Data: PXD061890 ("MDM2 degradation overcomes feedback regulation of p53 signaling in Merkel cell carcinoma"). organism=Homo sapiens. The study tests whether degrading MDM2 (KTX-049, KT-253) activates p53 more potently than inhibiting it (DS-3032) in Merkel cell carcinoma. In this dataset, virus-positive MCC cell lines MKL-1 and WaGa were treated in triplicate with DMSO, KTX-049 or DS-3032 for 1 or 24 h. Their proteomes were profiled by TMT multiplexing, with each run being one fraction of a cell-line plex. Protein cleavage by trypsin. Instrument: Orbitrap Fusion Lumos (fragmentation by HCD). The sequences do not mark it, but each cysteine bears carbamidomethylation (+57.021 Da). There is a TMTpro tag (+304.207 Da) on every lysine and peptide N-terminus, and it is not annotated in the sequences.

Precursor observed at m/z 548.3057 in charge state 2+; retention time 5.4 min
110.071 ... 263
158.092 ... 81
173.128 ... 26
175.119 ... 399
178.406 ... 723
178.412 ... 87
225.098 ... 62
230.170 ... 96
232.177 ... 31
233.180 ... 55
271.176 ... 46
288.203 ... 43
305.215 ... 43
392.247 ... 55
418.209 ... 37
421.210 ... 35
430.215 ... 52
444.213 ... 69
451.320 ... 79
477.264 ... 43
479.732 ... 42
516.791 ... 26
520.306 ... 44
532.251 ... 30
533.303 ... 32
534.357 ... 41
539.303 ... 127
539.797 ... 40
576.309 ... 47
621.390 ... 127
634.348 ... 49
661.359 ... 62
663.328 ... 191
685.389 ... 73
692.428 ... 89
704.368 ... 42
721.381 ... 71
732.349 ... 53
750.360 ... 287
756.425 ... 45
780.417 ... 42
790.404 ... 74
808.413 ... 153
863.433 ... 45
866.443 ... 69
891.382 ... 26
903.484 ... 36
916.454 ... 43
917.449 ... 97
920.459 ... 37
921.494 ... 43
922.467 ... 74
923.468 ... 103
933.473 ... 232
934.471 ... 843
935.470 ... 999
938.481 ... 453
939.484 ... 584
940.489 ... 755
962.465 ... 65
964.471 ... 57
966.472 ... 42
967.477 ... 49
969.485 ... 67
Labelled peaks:
ion	m/z
y1	175.119
y2	288.203
y6	576.309
y7	704.368
b1	392.247
b2	520.306
b4	634.348
b5	721.381
b6	808.413
b7	921.494
y1-NH3	158.092
y2-NH3	271.176
b6-H2O	790.404
b7-H2O	903.484
a6	780.417
precursor-H2O²⁺	539.303
precursor-NH3²⁺	539.797
whole tag	305.215
Putative peptide: SQGGSSLR
Conf.: almost certain
Molecular formula: C38[13C]7H79N13[15N]2O16; Monoisotopic mass: 1094.6005 Da; Mass error: -3.3 ppm; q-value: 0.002; Protein: Lysosomal alpha-mannosidase (MAN2B1, O00754); Protein positions: 798-805; Order not shown by the fragments: none